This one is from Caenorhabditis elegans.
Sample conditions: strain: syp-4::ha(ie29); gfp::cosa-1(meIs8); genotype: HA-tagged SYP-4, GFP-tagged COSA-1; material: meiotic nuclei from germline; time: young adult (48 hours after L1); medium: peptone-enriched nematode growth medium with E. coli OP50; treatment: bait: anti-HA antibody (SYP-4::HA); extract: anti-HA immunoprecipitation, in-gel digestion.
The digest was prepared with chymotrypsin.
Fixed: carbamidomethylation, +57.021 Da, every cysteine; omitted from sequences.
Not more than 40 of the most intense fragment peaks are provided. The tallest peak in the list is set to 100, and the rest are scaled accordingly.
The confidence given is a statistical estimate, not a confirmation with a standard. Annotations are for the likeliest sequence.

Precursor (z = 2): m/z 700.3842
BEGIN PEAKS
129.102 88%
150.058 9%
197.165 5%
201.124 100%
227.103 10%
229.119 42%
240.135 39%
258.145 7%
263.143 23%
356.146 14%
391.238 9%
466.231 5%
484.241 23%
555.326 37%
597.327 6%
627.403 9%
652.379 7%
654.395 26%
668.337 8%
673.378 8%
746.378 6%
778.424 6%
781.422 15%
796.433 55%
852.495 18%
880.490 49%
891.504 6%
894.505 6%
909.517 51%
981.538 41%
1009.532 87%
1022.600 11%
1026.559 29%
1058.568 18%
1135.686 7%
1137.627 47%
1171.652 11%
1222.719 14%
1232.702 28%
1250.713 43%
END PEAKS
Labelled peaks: 150.058: y1 +M; 263.143: y2 +L; 391.238: y3 +K; 746.378: y6 +PEE; 1058.568: y9 +GRV; 1171.652: y10 +I; 229.119: b2 +DL; 555.326: b5 +IGR; 654.395: b6 +V; 880.490: b8 +PE; 1009.532: b9 +E; 1137.627: b10 +K; 1250.713: b11 +L; 1232.702: b11-H2O; 201.124: a2; 852.495: a8; 981.538: a9; 1222.719: a11; 227.103: PE internal; 240.135: EK-H2O internal; 258.145: EK internal; 356.146: PEE internal; 484.241: PEEK internal; 597.327: PEEKL internal
Proposed peptide: DLIGRVPEEKLM (confidence 99%)
Molecular formula: C61H106N16O19S
Calculated monoisotopic mass: 1398.7541 Da
Precursor mass error: -0.2 ppm
Explained intensity: 69%
Cleavages seen: 8 of 11
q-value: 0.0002
Precursor neutral mass: 1398.754 Da
Specificity: one end was not made by the enzyme